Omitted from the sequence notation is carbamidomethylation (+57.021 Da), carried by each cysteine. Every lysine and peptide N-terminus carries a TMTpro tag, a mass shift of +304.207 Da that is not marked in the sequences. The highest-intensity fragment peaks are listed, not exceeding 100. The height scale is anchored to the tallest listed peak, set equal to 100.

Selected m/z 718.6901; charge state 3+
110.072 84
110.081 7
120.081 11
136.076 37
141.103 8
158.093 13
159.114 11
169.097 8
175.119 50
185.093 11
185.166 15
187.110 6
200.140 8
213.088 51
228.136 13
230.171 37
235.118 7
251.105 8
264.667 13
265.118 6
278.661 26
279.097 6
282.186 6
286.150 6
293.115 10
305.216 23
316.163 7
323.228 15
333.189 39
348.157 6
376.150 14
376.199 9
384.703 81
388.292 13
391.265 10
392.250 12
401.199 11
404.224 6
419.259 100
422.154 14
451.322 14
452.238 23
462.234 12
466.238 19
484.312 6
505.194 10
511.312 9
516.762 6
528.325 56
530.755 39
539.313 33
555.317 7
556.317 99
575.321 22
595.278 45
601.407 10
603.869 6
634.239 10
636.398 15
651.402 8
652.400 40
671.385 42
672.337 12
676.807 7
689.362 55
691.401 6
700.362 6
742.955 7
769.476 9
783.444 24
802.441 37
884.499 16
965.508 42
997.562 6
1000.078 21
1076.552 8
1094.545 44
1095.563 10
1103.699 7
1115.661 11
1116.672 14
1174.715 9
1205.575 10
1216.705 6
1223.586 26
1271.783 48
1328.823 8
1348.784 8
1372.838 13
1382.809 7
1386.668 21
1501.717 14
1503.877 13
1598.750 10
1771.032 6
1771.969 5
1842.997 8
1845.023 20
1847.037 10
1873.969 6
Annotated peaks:
- 175.119: y1 +R
- 333.189: y3 +GT
- 462.234: y4 +E
- 575.321: y5 +L
- 689.362: y6 +N
- 802.441: y7 +I
- 965.508: y8 +Y
- 1094.545: y9 +E
- 1223.586: y10 +E
- 1386.668: y11 +Y
- 1598.750: y13 +PD
- 419.259: b1 +N
- 556.317: b2 +H
- 278.661: b2^2
- 384.703: b4^2 +PD
- 466.238: b5^2 +Y
- 530.755: b6^2 +E
- 595.278: b7^2 +E
- 676.807: b8^2 +Y
- 158.093: y1-NH3
- 316.163: y3-NH3
- 672.337: y6-NH3
- 1076.552: y9-H2O
- 1205.575: y10-H2O
- 391.265: a1
- 528.325: a2
- 185.093: int. PD-CO
- 200.140: int. IN-CO
- 213.088: int. PD
- 228.136: int. IN
- 235.118: int. HP
- 251.105: int. DY-CO
- 265.118: int. YE-CO
- 279.097: int. DY
- 293.115: int. YE
- 376.150: int. PDY
- 422.154: int. YEE
- 505.194: int. PDYE
- 634.239: int. PDYEE
- 110.072: imm(H)
- 136.076: imm(Y)
- 305.216: tag ion
Peptide candidates:
- NHPDYEEYINLEGTR [99%]
Modified residues: only the fixed ones
Chemical formula: C88[13C]7H141N23[15N]2O32
Bond coverage: 12 of 14
From protein: Rho GTPase-activating protein 5 (Arhgap5, P97393)
Location: 299-313
Protein's organism: Mus musculus
Residues the ladder does not order: P3-D4, G13-T14
Looks chimeric with: SFLMTPAKPAVTQR, charge 3, m/z 719.09; its peaks: y3 404.224, b2 539.313, b3 652.400, y6 671.385, b4 783.444, y9 1271.783, y11 1503.877

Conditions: This sample is of Mus musculus origin. Experimental condition: material: medial prefrontal cortex. enzyme=trypsin. Analysis was carried out on Orbitrap Fusion Lumos.